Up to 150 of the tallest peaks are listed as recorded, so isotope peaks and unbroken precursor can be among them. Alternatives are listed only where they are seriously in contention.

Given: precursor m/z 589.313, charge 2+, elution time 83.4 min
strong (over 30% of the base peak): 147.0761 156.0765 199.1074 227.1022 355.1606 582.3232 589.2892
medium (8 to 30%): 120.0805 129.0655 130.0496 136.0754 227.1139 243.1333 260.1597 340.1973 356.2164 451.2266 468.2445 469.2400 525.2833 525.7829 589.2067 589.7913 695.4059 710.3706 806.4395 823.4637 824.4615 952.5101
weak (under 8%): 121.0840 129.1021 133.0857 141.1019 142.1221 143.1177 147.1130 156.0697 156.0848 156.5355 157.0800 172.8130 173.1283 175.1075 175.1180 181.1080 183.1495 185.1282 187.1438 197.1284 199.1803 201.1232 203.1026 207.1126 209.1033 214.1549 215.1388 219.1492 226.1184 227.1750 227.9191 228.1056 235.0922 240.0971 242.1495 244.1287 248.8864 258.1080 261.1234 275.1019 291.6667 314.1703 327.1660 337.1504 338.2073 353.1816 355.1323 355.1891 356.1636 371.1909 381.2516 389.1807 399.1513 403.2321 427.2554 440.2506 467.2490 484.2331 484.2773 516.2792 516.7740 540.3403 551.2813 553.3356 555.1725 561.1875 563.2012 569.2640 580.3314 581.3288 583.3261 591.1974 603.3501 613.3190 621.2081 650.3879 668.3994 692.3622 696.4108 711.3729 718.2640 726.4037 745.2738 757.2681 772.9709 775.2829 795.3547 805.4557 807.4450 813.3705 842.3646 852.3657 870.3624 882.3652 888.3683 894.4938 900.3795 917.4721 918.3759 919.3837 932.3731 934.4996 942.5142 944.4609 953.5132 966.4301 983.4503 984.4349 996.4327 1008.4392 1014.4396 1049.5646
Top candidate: GAPEQILELAH
Confidence: secure, 99%
Also possible: -
Modified residues: none
Monoisotopic mass: 1176.6139 Da
Share of listed intensity explained: 63%
Cleavage: one end was not made by the enzyme
Stretches of unproven order: G1-A2
Annotation: y1 +H = 156.0765, y2 +A = 227.1139, y3 +L = 340.1973, y4 +E = 469.2400, y5 +L = 582.3232, y5^2+ = 291.6667, y6 +I = 695.4059, y7 +Q = 823.4637, y8 +E = 952.5101, y9 +P = 1049.5646, y9^2+ = 525.2833, b2 +GA = 129.0655, b3 +P = 226.1184, b4 +E = 355.1606, y2-H2O = 209.1033, y4-H2O = 451.2266, y7-H2O = 805.4557, y7-NH3 = 806.4395, y7-H2O^2+ = 403.2321, y8-NH3^2+ = 468.2445, y9-H2O^2+ = 516.2792, y9-NH3^2+ = 516.7740, b4-H2O = 337.1504, b7-NH3 = 692.3622, a4 = 327.1660, int(LA) = 185.1282, int(PE-CO) = 199.1074, int(IL-CO) = 199.1803, int(QI-CO) = 214.1549, int(LE-CO) = 215.1388, int(PE) = 227.1022, int(IL) = 227.1750, int(EQ-H2O) = 240.0971, int(QI) = 242.1495, int(LE) = 243.1333, int(EQ) = 258.1080, int(ELA) = 314.1703, int(ILE-H2O) = 338.2073, int(EQI-H2O) = 353.1816, int(ILE) = 356.2164, int(EQI) = 371.1909, int(LELA) = 427.2554, int(EQIL) = 484.2773, int(PEQIL) = 581.3288, int(PEQILE) = 710.3706, y1 isotope = 157.0800, b4 isotope = 356.1636, y9^2+ isotope = 525.7829, y5 isotope = 583.3261, y6 isotope = 696.4108, int(PEQILE) isotope = 711.3729, y7-NH3 isotope = 807.4450, y7 isotope = 824.4615, y8 isotope = 953.5132

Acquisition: Sampled organism(s): Marchantia polymorpha. Proteins were cut into peptides with trypsin. Fragmentation by HCD; spectra measured on Orbitrap Exploris 480.